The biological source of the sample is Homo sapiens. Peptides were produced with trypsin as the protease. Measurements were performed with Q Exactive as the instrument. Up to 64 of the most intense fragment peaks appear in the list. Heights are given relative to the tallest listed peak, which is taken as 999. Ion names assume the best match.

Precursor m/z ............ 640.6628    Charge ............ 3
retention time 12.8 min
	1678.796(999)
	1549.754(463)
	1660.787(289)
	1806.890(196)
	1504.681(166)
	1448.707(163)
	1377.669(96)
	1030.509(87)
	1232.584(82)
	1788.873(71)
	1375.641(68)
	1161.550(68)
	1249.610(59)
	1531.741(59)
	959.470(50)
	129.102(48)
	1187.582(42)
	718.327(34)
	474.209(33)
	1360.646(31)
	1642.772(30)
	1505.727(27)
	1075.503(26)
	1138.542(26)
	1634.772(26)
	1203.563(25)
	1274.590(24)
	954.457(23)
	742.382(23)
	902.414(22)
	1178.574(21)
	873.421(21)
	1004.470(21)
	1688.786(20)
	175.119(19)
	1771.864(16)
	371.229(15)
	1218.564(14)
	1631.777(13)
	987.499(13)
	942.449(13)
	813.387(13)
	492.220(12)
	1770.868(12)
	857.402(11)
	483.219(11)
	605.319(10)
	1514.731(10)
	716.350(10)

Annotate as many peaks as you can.
175.12 = y1 +R; 492.22 = y3 +W(ox)D; 1178.57 = y9; 1249.61 = y10 +A; 1377.67 = y11 +Q; 1448.71 = y12 +A; 1549.75 = y13 +T; 1678.80 = y14 +E; 1806.89 = y15 +K; 371.23 = b3 +IKE; 474.21 = y3-H2O; 718.33 = y5-NH3; 959.47 = y7-NH3; 1030.51 = y8-NH3; 1161.55 = y9-NH3; 1232.58 = y10-NH3; 1360.65 = y11-NH3; 716.35 = y12-NH3^2; 1531.74 = y13-H2O; 1660.79 = y14-H2O; 1788.87 = y15-H2O

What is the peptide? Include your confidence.
1. IKETAQAMAQLSRW(ox)DR | 99%

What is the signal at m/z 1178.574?
You are looking at y9 at m/z 1178.574, which corresponds to the last 9 residues (MAQLSRWDR), charge 1+.

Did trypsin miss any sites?
2 skipped, after K2 and R13.

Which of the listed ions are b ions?
b3.